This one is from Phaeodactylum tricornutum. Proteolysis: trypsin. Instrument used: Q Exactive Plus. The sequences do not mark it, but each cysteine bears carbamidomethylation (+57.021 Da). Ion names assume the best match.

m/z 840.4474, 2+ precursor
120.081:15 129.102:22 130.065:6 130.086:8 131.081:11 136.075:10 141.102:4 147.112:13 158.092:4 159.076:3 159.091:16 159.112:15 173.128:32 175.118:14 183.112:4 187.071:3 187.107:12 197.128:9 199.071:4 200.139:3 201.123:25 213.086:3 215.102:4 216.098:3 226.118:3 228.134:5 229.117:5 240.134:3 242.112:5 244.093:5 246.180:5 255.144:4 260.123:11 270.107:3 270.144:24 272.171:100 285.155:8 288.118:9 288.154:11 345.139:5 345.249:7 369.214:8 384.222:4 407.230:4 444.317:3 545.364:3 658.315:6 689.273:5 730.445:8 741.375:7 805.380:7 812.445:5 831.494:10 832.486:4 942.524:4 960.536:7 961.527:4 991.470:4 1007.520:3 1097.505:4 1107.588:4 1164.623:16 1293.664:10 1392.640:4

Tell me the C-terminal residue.
Lysine (K).

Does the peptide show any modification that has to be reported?
None.

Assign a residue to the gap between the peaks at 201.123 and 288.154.
They sit 87.031 apart, and that matches serine (S) (residue mass 87.032).

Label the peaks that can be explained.
147.112 (y(1)) | 246.180 (y(2)) | 345.249 (y(3)) | 444.317 (y(4)) | 545.364 (y(5)) | 730.445 (y(7)) | 831.494 (y(8)) | 960.536 (y(9)) | 1164.623 (y(11)) | 1293.664 (y(12)) | 201.123 (b(2)) | 288.154 (b(3)) | 129.102 (y(1)-H2O) | 130.086 (y(1)-NH3) | 942.524 (y(9)-H2O) | 183.112 (b(2)-H2O) | 270.144 (b(3)-H2O) | 369.214 (b(4)-H2O) | 173.128 (a(2)) | 270.107 (ETG-H2O internal) | 288.118 (ETG internal) | 120.081 (imm F)

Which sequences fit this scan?
* SISVEGFETGQTVVVK: 99%

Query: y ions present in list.
y1, y2, y3, y4, y5, y7, y8, y9, y11 and y12.